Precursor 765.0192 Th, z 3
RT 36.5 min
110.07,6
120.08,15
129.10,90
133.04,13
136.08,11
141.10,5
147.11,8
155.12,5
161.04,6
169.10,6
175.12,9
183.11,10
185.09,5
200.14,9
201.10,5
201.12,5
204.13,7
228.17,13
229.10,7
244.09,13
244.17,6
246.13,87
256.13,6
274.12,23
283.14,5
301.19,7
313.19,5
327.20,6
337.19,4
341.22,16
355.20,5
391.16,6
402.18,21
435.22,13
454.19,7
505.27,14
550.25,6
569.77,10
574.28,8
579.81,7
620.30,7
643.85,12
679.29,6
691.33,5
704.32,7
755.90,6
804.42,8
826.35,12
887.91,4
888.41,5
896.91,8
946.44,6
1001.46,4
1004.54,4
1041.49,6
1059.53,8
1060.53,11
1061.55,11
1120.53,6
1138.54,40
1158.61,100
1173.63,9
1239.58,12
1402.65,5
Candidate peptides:
1) C[Carbamidomethyl]IQVGGEFYTPSKFEDSGSGK, probability 99%
Calculated mass: 2292.0369 Da | Matched intensity: 59% | Residues the ladder does not order: C1-I2, G5-F8, S12-K13, S17-S19
Ion assignments: y_1 at 147.11, y_2 at 204.13, y_5 at 435.22, y_6 at 550.25, y_7 at 679.29, y_8 at 826.35, y_10 at 1041.49, y_11 at 1138.54, y_11(2+) at 569.77, y_12 at 1239.58, y_12(2+) at 620.30, y_13 at 1402.65, y_17(2+) at 896.91, y_18(2+) at 946.44, b_2 at 274.12, b_3 at 402.18, y_1-H2O at 129.10, y_11-H2O at 1120.53, y_17-H2O(2+) at 887.91, y_19-H2O(2+) at 1001.46, a_1 at 133.04, a_2 at 246.13, internal PS at 185.09, internal GGE at 244.09, internal PSK at 313.19, internal IQV at 341.22, internal GGEF at 391.16, internal PSKFED at 704.32, Imm-F at 120.08, Imm-Y at 136.08, y_17-H2O(2+)+i at 888.41

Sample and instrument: The technique used to fragment the peptides was HCD. These are synthetic peptides, not a digest.